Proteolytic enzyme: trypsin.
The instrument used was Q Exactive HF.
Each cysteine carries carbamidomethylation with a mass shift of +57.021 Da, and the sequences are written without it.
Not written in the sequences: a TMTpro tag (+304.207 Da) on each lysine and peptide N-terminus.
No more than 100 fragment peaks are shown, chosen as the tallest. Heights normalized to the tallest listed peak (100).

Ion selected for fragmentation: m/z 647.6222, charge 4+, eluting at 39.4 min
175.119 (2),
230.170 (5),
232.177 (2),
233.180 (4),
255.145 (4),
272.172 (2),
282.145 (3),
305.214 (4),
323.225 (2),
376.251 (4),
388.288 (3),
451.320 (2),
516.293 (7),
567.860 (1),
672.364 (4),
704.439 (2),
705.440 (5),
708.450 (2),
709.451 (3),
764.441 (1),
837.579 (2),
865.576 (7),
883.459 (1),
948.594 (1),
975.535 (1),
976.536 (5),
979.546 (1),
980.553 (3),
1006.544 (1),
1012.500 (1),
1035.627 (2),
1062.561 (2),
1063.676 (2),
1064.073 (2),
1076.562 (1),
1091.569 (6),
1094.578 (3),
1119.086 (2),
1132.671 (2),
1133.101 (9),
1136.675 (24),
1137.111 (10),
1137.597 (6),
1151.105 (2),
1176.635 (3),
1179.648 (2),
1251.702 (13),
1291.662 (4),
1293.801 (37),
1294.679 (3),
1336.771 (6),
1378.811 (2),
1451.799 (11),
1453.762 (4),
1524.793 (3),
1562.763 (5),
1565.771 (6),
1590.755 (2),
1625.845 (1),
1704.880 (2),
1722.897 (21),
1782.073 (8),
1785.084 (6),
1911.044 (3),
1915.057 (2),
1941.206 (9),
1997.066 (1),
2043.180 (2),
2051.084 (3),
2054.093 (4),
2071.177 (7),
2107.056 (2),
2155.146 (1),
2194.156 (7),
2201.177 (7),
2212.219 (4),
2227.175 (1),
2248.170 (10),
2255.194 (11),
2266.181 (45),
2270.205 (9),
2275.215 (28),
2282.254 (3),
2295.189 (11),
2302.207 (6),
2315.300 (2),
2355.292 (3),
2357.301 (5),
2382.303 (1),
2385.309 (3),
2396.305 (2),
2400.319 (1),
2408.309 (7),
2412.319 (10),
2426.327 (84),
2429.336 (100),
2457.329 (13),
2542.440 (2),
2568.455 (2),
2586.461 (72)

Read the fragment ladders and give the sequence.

Precursor: m/z 647.6222; charge: 4+; neutral mass: 2586.460 Da.

y series (read from the C-terminus; start 19.018, water plus a proton):
y1 175.119: +156.101 = R
y2 272.172: +97.053 = P
y4 516.293: +244.121 = possibly F + P, or L/I + M
y5 948.594: +432.301 = K(+304.21)
y6 1035.627: +87.033 = S
y7 1136.675: +101.048 = T
y8 1251.702: +115.027 = D
y10 1453.762: +202.060 = possibly A + M, or D + S
y11 1524.793: +71.031 = A
y12 1625.845: +101.052 = T
y13 1722.897: +97.052 = P
y15 2212.219: +489.322 = possibly G + K(+304.21)
Whole peptide (MH+) minus the last y ion: 375.25 = A with the terminal +304.21

b series, N-terminal residue first, counted from a proton (1.007):
b1 376.251: +375.244 = A with the terminal +304.21
b3 865.576: +489.325 = possibly G + K(+304.21)
b5 1063.676: +198.100 = possibly P + T
b ion 1336.771: +273.095 = possibly C(+57.02) + L/I, or S + W
b ion 1451.799: +115.028 = D

Putting the steps together: A[489.325 Da]PTA[202.060 Da]DTSK[244.121 Da]PR. This is not a full sequence.

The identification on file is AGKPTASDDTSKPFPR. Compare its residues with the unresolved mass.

Gap 489.325 -> GK[TMTpro] (489.324)
Gap 202.060 -> SD (202.059)
Gap 244.121 -> PF (244.121)
Total: 2586.459 Da calculated, 2586.460 Da from the precursor.

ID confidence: 0.99
Peak assignments:
m/z 175.119: y1
m/z 255.145: y2-17
m/z 272.172: y2
m/z 305.214: whole tag
m/z 376.251: b1
m/z 516.293: y4
m/z 567.860: b6^2
m/z 837.579: a3
m/z 865.576: b3
m/z 948.594: y5
m/z 1035.627: y6
m/z 1063.676: b5
m/z 1136.675: y7
m/z 1251.702: y8
m/z 1336.771: b8
m/z 1451.799: b9
m/z 1453.762: y10
m/z 1524.793: y11
m/z 1625.845: y12
m/z 1704.880: y13-18
m/z 1722.897: y13
m/z 2212.219: y15